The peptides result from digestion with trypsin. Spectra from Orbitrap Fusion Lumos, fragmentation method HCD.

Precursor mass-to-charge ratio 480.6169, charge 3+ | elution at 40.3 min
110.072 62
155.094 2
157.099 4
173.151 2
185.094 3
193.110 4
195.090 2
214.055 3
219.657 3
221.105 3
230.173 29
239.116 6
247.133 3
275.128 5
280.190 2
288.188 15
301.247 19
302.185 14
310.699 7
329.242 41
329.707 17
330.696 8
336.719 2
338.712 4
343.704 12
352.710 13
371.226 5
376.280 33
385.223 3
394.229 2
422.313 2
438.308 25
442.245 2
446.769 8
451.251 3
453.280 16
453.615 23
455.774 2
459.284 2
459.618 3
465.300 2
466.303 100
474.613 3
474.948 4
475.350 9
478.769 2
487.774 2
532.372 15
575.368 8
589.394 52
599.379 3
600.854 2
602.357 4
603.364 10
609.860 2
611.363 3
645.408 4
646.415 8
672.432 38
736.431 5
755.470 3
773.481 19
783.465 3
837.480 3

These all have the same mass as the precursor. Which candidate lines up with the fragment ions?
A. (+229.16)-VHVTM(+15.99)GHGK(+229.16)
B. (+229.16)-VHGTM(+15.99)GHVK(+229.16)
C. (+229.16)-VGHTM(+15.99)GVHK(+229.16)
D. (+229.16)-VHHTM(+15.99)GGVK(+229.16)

(+229.16)-VHHTM(+15.99)GGVK(+229.16), candidate D.

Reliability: 99%
Ion assignments: 110.072 -> imm. H, 157.099 -> GV internal, 221.105 -> HT-H2O internal, 230.173 -> intact tag, 239.116 -> HT internal, 247.133 -> HH-CO internal, 275.128 -> HH internal, 301.247 -> a1, 302.185 -> b3²⁺, 329.242 -> b1, 343.704 -> b4-H2O²⁺, 352.710 -> b4²⁺, 376.280 -> y1, 438.308 -> a2, 455.774 -> y7-CH4SO²⁺, 459.284 -> parent-CH4SO³⁺, 459.618 -> parent-CH4SO³⁺ 13C, 466.303 -> b2, 474.613 -> parent-H2O³⁺, 474.948 -> parent-H2O³⁺ 13C, 475.350 -> y2, 478.769 -> y7-H2O²⁺, 487.774 -> y7²⁺, 532.372 -> y3, 575.368 -> a3, 589.394 -> y4, 603.364 -> b3, 672.432 -> y5-CH4SO, 736.431 -> y5, 773.481 -> y6-CH4SO, 837.480 -> y6